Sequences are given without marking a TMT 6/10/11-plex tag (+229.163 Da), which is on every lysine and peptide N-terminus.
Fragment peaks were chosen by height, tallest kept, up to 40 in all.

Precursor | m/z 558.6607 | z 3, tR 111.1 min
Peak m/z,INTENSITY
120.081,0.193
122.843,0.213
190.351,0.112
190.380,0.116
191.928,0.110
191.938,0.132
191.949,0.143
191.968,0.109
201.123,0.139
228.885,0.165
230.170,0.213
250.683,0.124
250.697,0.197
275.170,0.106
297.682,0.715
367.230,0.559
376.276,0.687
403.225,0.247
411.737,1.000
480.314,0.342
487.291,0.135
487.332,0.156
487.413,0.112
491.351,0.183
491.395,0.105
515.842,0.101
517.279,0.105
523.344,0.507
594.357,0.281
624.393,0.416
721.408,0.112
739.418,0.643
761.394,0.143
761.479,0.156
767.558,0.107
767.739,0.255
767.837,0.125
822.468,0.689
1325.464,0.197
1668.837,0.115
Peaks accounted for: 120.081 immonium F, 230.170 intact tag, 297.682 b3(2+), 367.230 b1, 376.276 y1, 403.225 b5-17(2+), 411.737 b5(2+), 480.314 b2, 517.279 b7-17(2+), 523.344 y2, 594.357 b3, 624.393 y3, 721.408 y4-18, 739.418 y4, 822.468 b5
Best hit: HLNLDIDTFK (almost certain)
Chemical formula: C71[13C]8H126N16[15N]2O21 | Theoretical neutral mass: 1672.9554 Da | Precursor mass error: +2.9 ppm | Matched intensity: 65% | Observed mass: 1672.960 Da | Order not fixed by the main ion series: L4-D5

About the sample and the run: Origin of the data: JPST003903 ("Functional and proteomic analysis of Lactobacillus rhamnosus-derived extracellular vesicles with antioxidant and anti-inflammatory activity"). Organism: Lacticaseibacillus rhamnosus. Recorded for this sample: strain: BS-Pro-8 (KCTC 15876BP); material: bacterial vesicles (extracellular vesicles and cell-derived vesicles, pooled); method: TMT 6-plex, nano-LC C18, Orbitrap Exploris 480; tmt channels: extracellular vesicles and cell-derived vesicles. The enzyme used for digestion was trypsin. Method used for fragmentation: HCD.